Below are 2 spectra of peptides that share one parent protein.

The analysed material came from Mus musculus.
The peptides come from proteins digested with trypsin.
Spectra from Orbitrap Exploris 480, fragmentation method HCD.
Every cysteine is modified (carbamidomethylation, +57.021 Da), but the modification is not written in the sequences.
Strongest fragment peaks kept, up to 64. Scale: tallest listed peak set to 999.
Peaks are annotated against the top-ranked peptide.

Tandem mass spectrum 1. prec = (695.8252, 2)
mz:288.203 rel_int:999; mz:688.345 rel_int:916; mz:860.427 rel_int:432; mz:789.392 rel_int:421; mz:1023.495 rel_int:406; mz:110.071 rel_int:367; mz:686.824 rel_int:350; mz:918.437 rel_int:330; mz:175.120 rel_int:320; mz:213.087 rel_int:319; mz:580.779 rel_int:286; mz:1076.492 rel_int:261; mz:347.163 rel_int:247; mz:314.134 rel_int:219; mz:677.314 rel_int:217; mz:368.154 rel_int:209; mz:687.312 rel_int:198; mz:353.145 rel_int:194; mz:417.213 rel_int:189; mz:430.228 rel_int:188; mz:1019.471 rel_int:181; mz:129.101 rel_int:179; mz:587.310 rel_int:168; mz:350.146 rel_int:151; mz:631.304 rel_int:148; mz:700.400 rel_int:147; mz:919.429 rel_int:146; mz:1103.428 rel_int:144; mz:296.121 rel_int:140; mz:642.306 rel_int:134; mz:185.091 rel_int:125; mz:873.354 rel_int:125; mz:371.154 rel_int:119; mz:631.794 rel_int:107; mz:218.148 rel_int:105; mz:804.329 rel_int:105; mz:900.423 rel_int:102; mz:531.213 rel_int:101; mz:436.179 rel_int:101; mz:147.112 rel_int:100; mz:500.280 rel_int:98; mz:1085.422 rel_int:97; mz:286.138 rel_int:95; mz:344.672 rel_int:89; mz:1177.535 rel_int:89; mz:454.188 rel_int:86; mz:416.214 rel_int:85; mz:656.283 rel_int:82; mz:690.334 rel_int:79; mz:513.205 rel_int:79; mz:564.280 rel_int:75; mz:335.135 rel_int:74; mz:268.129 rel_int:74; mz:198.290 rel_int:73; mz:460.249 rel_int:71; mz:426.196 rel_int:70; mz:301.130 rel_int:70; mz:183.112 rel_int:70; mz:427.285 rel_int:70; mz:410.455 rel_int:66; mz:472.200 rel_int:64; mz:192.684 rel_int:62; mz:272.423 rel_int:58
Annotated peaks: {"175.12": "y1 +R", "288.20": "y2 +I", "500.28": "y4 +PD", "587.31": "y5 +S", "700.40": "y6 +L", "860.43": "y7 +C", "1023.50": "y8 +Y", "580.78": "y9 2+ +H", "631.30": "y10 2+ +T", "368.15": "b3 +ETH", "531.21": "b4 +Y", "804.33": "b6 +CL", "1103.43": "b9 +SPD", "213.09": "b2-H2O", "350.15": "b3-H2O", "513.21": "b4-H2O", "873.35": "b7-H2O", "1085.42": "b9-H2O", "686.82": "parent-H2O 2+", "687.31": "parent-NH3 2+", "185.09": "internal SP", "301.13": "internal HY", "110.07": "immonium H"}
Proposed sequence: ETHYCLSPDIR
Reliability: 99%

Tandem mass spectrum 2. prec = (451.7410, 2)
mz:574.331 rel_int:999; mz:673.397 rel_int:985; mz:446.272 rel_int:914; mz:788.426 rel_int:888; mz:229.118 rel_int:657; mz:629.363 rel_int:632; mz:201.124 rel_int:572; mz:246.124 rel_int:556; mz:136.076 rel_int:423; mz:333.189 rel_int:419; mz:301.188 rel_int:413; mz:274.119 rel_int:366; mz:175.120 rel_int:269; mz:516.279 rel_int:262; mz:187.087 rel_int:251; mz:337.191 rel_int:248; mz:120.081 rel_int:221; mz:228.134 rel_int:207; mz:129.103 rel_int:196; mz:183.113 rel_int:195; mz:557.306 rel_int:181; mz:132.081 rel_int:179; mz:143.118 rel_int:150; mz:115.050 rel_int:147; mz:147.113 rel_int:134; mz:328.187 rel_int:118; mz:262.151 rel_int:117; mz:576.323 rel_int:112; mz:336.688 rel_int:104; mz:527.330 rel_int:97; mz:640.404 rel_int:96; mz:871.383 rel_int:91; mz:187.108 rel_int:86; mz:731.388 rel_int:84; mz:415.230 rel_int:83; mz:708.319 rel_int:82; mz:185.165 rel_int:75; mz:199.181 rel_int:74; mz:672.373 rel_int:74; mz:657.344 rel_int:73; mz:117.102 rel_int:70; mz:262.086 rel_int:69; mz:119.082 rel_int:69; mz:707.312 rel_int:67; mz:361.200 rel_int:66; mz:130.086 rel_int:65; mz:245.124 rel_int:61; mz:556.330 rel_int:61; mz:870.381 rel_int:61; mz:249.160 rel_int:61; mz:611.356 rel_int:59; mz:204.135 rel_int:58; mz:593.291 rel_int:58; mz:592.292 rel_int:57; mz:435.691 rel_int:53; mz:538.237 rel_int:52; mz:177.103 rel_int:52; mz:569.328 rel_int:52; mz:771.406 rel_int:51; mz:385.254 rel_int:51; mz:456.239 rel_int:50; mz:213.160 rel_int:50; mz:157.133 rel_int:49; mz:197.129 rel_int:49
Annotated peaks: {"147.11": "y1 +K", "204.14": "y2 +G", "301.19": "y3 +P", "415.23": "y4 +N", "516.28": "y5 +T", "629.36": "y6 +L", "274.12": "b2 +SW", "129.10": "y1-H2O", "130.09": "y1-NH3", "187.11": "y2-NH3", "611.36": "y6-H2O", "246.12": "a2"}
Proposed sequence: SWLTNPGK
Reliability: 99%

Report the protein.
E3 ubiquitin-protein ligase RNF213 (Rnf213, E9Q555).